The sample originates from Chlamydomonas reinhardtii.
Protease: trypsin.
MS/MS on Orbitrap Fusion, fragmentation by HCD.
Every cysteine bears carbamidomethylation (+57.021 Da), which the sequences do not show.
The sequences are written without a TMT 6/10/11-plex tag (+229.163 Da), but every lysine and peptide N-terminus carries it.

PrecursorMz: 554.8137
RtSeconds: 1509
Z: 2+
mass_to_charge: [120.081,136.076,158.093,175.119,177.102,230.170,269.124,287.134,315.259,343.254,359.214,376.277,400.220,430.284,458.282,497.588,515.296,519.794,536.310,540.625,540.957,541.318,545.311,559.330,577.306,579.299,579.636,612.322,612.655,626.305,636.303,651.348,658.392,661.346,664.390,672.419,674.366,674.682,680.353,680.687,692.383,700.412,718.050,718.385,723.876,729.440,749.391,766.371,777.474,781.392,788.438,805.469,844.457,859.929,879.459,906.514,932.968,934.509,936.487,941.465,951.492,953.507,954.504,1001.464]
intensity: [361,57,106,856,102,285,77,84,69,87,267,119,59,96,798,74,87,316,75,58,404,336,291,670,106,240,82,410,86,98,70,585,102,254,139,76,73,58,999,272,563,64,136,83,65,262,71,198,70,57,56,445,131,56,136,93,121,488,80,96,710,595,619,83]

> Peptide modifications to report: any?
Nope.

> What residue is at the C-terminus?
Arginine, symbol R.

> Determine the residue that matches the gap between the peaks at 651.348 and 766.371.
gap=115.023; residue=aspartate (D); residue mass=115.027

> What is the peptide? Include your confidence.
LDSFLER
ID confidence: 95%

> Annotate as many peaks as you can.
120.081 [F immonium] | 158.093 [y1-NH3] | 175.119 [y1] | 230.170 [whole tag] | 287.134 [y2-NH3] | 315.259 [a1] | 343.254 [b1] | 400.220 [y3-NH3] | 430.284 [a2] | 458.282 [b2] | 545.311 [b3] | 651.348 [y5] | 664.390 [a4] | 674.366 [b4-H2O] | 692.383 [b4] | 766.371 [y6] | 777.474 [a5] | 805.469 [b5] | 906.514 [a6] | 934.509 [b6]

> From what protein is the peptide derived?
Dynein beta chain, flagellar outer arm (ODA4, Q39565), residues 421 to 427 (not unique: other genes encoding it, 2).

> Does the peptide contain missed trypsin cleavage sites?
No missed sites.